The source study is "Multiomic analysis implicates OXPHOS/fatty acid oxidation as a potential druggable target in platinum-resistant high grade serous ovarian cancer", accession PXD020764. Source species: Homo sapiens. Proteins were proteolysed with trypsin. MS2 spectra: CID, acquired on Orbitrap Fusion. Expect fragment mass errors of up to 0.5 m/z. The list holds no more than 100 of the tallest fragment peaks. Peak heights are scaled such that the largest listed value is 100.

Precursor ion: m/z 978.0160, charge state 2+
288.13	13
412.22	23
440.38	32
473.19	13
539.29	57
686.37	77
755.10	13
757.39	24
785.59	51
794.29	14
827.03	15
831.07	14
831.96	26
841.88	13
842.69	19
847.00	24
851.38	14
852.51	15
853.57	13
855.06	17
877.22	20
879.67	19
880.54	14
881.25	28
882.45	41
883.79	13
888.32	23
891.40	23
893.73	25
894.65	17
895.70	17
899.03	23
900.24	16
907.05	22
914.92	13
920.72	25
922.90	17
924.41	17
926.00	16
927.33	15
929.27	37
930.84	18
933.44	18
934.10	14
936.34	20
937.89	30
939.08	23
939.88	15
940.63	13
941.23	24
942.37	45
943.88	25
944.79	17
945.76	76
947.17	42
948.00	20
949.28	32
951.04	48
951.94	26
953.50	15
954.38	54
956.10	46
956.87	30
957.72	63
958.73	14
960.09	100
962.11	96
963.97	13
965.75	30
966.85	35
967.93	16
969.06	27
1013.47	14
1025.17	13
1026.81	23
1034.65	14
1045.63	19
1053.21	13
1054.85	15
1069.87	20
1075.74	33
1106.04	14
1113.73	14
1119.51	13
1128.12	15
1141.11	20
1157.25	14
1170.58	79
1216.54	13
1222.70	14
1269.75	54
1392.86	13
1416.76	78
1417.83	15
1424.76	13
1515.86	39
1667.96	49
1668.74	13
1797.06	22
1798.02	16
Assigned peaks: y2 (288.13) | b2 (440.38) | b3 (539.29) | b4 (686.37) | b5 (785.59) | b6 (842.69) | prec-18(2+) (969.06) | y9 (1113.73) | y10 (1170.58) | y11 (1269.75) | b11 (1392.86) | y12 (1416.76) | y12 iso1 (1417.83) | y13 (1515.86) | b13 (1667.96)
Proposed peptides:
- (tmt)-PIVFVGTGQTYC(cam)DLR [0.99]
Modified residues: a TMT 6/10/11-plex tag on the N-terminus and carbamidomethylation on C12
Elemental formula: C85[13C]4H140N21[15N]O25S
Calculated monoisotopic mass: 1954.0185 Da
Error: -0.6 ppm
Bond coverage: 7 of 14
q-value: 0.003
Observed mass: 1954.017 Da